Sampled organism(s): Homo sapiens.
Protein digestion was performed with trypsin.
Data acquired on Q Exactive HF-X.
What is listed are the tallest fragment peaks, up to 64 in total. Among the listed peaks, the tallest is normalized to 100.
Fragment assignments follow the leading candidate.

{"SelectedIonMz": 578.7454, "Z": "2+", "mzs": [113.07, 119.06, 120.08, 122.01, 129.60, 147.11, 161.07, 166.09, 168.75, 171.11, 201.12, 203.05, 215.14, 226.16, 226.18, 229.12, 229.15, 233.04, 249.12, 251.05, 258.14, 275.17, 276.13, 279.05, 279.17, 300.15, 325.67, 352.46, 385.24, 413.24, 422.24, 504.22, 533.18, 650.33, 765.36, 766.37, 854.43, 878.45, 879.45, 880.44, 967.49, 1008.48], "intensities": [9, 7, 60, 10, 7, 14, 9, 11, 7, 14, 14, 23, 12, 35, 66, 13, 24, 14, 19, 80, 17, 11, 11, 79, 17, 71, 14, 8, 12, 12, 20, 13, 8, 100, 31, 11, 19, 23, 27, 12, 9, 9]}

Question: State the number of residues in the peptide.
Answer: The peptide has 9 residues.

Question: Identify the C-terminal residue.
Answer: K, lysine.

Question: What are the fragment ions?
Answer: [(147.11, "y1+ +K"), (275.17, "y2+ +Q"), (422.24, "y3+ +F"), (650.33, "y5+ +PM"), (325.67, "y5++"), (765.36, "y6+ +D"), (878.45, "y7+ +I"), (279.05, "b2+ +C[Methylthio]E"), (258.14, "y2-NH3+"), (122.01, "a1+"), (251.05, "a2+"), (201.12, "ID-CO internal"), (229.12, "ID internal"), (504.22, "PMFQ internal"), (120.08, "F immonium")]

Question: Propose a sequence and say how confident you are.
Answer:
* C[Methylthio]EIDPMFQK (0.99)

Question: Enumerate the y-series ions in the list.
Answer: y1, y2, y3, y5, y6 and y7.

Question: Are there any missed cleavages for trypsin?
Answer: None present.